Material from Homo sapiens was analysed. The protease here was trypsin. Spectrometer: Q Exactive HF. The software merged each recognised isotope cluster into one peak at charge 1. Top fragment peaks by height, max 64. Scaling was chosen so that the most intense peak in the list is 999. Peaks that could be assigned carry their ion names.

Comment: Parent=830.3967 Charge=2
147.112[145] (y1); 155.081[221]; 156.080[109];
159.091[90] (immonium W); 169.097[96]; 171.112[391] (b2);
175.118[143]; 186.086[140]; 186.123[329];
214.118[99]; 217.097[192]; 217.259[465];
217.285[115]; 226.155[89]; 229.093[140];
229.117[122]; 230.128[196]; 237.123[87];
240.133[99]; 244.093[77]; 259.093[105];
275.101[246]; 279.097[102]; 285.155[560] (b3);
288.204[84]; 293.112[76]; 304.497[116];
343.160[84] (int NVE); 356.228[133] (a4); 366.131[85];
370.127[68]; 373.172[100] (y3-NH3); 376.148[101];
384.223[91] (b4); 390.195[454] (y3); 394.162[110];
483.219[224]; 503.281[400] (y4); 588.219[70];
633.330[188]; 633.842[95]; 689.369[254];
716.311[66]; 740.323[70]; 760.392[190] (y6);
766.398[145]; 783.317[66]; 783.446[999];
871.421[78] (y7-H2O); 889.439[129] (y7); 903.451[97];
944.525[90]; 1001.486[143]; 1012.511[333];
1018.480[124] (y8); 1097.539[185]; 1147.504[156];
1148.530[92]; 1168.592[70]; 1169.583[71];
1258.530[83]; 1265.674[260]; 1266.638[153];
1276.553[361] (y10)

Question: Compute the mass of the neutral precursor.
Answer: 1658.779 Da, the result of (m/z minus 1.00728) times 2.

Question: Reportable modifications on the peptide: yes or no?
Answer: No, none.

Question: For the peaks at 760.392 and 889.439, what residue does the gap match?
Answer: The two peaks differ by 129.047; this matches glutamate (E), residue mass 129.043.

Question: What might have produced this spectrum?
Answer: VANVEEEEAWINEK
ID confidence: almost certain
Close rivals: none